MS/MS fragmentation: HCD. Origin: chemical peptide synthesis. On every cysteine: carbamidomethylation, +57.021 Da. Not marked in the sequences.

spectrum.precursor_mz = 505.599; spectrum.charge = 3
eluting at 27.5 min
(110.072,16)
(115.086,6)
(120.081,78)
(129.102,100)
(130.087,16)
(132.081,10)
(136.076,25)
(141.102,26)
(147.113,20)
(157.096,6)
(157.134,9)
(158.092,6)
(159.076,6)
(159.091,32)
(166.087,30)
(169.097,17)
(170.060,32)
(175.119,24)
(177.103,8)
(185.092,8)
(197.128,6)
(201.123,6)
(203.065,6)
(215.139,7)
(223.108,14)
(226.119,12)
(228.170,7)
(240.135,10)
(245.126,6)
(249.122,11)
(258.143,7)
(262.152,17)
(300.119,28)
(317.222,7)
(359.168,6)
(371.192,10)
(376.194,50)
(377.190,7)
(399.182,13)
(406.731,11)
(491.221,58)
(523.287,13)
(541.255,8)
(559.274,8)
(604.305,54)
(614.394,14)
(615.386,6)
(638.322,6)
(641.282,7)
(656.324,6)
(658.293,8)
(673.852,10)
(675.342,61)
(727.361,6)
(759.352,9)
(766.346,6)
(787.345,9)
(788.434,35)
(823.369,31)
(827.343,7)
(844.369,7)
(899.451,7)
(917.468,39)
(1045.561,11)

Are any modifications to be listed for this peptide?
No reportable modification.

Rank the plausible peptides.
APSDVKELALDNSR, 0.99

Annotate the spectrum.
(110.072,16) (unknown)
(115.086,6) (unknown)
(120.081,78) (unknown)
(129.102,100) (unknown)
(130.087,16) (unknown)
(132.081,10) (unknown)
(136.076,25) (unknown)
(141.102,26) (a2)
(147.113,20) (unknown)
(157.096,6) (unknown)
(157.134,9) (unknown)
(158.092,6) (y1-NH3)
(159.076,6) (unknown)
(159.091,32) (unknown)
(166.087,30) (unknown)
(169.097,17) (b2)
(170.060,32) (unknown)
(175.119,24) (y1)
(177.103,8) (unknown)
(185.092,8) (unknown)
(197.128,6) (unknown)
(201.123,6) (unknown)
(203.065,6) (unknown)
(215.139,7) (unknown)
(223.108,14) (unknown)
(226.119,12) (unknown)
(228.170,7) (unknown)
(240.135,10) (unknown)
(245.126,6) (y2-NH3)
(249.122,11) (unknown)
(258.143,7) (unknown)
(262.152,17) (y2)
(300.119,28) (int(PSD))
(317.222,7) (unknown)
(359.168,6) (y3-NH3)
(371.192,10) (unknown)
(376.194,50) (y3)
(377.190,7) (unknown)
(399.182,13) (unknown)
(406.731,11) (unknown)
(491.221,58) (y4)
(523.287,13) (y9++)
(541.255,8) (unknown)
(559.274,8) (unknown)
(604.305,54) (y5)
(614.394,14) (unknown)
(615.386,6) (unknown)
(638.322,6) (unknown)
(641.282,7) (unknown)
(656.324,6) (int(PSDVKE))
(658.293,8) (unknown)
(673.852,10) (y12++)
(675.342,61) (y6)
(727.361,6) (b7)
(759.352,9) (unknown)
(766.346,6) (unknown)
(787.345,9) (unknown)
(788.434,35) (unknown)
(823.369,31) (unknown)
(827.343,7) (unknown)
(844.369,7) (unknown)
(899.451,7) (y8-H2O)
(917.468,39) (y8)
(1045.561,11) (y9)

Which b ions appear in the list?
b2 and b7.

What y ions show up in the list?
y1, y2, y3, y4, y5, y6, y8, y9 and y12.